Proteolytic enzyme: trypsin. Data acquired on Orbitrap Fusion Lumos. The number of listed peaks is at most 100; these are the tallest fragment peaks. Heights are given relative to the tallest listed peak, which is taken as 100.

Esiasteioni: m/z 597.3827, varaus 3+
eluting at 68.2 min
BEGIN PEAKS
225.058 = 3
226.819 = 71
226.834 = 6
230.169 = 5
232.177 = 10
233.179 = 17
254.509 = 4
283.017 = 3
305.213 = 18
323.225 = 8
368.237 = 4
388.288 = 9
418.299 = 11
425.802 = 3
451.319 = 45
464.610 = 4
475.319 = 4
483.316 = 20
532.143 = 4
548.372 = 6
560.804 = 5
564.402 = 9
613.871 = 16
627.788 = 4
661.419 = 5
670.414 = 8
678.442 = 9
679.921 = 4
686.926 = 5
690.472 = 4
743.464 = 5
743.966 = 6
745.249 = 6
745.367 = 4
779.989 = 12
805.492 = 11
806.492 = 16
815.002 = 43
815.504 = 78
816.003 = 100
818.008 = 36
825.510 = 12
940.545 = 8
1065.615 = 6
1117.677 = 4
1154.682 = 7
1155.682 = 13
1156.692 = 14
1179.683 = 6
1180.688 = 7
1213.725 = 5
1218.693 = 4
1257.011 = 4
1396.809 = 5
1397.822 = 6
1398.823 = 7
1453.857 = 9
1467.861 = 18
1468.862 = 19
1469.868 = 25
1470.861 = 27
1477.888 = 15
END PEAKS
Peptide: (tmtpro)-LK(tmtpro)DFNIK(tmtpro)
P(correct): 99%
Modified residues: a TMTpro tag on the N-terminus, a TMTpro tag on K2 and a TMTpro tag on K7; Error: -1.2 ppm; Backbone bonds with an ion: 6 of 6; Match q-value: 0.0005; Observed mass: 1789.126 Da; Residues the ladder does not order: none
Peaks accounted for: 451.319 (y1), 483.316 (b3++), 305.213 (tag ion), 613.871 (b5++), 825.510 (y4), 418.299 (b1), 678.442 (y3), 564.402 (y2), 670.414 (b6++), 940.545 (y5), 686.926 (y6++), 661.419 (y3-NH3), 425.802 (b2++)